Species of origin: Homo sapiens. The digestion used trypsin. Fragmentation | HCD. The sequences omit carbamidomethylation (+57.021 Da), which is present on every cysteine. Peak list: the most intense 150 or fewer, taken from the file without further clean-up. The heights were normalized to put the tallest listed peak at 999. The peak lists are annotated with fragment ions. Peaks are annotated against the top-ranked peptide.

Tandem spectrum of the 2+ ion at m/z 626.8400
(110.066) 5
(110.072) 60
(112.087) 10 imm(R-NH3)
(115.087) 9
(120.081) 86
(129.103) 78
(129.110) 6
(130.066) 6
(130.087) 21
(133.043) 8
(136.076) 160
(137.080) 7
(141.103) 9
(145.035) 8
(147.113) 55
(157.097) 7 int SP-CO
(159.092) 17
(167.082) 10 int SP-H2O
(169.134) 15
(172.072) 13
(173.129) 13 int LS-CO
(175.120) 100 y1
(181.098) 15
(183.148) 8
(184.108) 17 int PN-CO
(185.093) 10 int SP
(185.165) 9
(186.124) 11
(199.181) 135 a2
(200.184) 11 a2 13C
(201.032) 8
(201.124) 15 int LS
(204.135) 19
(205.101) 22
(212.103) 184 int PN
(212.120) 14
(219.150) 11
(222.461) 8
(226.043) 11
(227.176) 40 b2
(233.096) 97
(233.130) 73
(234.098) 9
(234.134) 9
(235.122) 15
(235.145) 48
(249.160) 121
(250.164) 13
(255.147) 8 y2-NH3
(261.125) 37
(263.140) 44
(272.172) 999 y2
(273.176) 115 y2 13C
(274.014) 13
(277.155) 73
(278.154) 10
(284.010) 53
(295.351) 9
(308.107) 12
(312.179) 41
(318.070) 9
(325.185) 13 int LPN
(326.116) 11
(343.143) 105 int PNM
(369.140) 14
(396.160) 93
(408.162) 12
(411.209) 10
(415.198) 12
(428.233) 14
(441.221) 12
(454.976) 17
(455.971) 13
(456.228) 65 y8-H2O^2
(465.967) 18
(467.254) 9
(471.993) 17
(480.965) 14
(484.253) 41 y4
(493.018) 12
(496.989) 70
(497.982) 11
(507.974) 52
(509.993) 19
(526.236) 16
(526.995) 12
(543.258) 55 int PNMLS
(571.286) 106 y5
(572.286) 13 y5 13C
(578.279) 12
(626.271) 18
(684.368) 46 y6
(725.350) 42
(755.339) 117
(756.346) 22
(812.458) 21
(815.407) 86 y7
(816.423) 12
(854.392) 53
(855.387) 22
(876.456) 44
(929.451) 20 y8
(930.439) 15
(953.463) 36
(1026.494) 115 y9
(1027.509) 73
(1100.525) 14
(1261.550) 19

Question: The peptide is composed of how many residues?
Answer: A total of 11 residues.

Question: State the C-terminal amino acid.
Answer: The residue is arginine (R).

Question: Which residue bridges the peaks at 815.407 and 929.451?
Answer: Gap: 114.044 | Match: asparagine (N) | Residue mass: 114.043

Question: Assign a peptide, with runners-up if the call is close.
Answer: LLPNMLSPDPR
Confidence: firm